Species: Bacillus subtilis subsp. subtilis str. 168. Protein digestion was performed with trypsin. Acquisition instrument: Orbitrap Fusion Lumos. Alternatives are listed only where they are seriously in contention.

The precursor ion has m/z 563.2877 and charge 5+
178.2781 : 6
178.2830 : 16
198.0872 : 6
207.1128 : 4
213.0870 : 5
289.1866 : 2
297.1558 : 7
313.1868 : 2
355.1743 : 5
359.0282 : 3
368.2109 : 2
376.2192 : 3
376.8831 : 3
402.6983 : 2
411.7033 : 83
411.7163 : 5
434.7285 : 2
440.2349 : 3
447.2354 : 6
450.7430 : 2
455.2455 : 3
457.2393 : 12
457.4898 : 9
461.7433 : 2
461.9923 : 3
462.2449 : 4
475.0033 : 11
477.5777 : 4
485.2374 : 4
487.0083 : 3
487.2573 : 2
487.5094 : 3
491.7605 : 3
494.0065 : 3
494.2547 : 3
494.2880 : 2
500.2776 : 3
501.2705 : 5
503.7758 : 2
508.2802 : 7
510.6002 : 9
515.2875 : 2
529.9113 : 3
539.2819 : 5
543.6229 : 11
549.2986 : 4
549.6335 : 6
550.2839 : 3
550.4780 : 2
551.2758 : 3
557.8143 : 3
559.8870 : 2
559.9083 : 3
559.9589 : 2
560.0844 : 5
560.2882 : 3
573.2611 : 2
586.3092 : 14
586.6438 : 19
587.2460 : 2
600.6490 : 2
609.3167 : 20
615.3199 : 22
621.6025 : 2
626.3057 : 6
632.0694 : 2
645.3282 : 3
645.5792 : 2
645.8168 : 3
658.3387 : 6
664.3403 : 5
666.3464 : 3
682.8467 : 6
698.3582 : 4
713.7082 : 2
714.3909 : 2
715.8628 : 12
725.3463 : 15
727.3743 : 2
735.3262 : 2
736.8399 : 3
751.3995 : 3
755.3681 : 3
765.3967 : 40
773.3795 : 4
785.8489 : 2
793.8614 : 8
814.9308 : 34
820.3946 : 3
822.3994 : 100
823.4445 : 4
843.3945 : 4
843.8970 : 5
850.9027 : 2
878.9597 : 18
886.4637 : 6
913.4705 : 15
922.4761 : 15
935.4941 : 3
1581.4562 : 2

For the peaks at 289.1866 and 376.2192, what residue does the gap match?
The two peaks differ by 87.0326; this matches serine (S), residue mass 87.0320.

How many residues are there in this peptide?
It contains 26 residues.

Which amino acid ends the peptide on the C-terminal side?
Lysine [K].

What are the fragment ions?
289.1866 y3 +AAK | 376.2192 y4 +S | 539.2819 y5 +Y | 725.3463 y7 +DA | 822.3994 y8 +P | 411.7033 y8²⁺ | 485.2374 y9²⁺ +F | 727.3743 y14²⁺ | 355.1743 b6²⁺ | 411.7163 b7²⁺ +I | 447.2354 b8²⁺ +A | 503.7758 b9²⁺ +L | 715.8628 b13²⁺ | 477.5777 b13³⁺ | 765.3967 b14²⁺ +V | 510.6002 b14³⁺ | 814.9308 b15²⁺ +V | 543.6229 b15³⁺ | 878.9597 b16²⁺ +Q | 586.3092 b16³⁺ | 922.4761 b17²⁺ +S | 615.3199 b17³⁺ | 664.3403 b18³⁺ +F | 402.6983 y8-H2O²⁺ | 682.8467 y13-H2O²⁺ | 913.4705 b17-H2O²⁺ | 559.8870 precursor-NH3⁵⁺ | 213.0870 internal PD | 560.0844 precursor-NH3⁵⁺ 13C | 560.2882 precursor-NH3⁵⁺ 13C2 | 586.6438 b16³⁺ 13C

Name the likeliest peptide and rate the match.
KWGHEAIALTDHAVVQSFPDAYSAAK (0.99)

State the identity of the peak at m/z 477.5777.
The peak at m/z 477.5777 is assigned to b13³⁺, which represents the first 13 residues (KWGHEAIALTDHA), charge 3+.

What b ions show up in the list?
b6, b7, b8, b9, b13, b14, b15, b16, b17 and b18.

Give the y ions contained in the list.
y3, y4, y5, y7, y8, y9 and y14.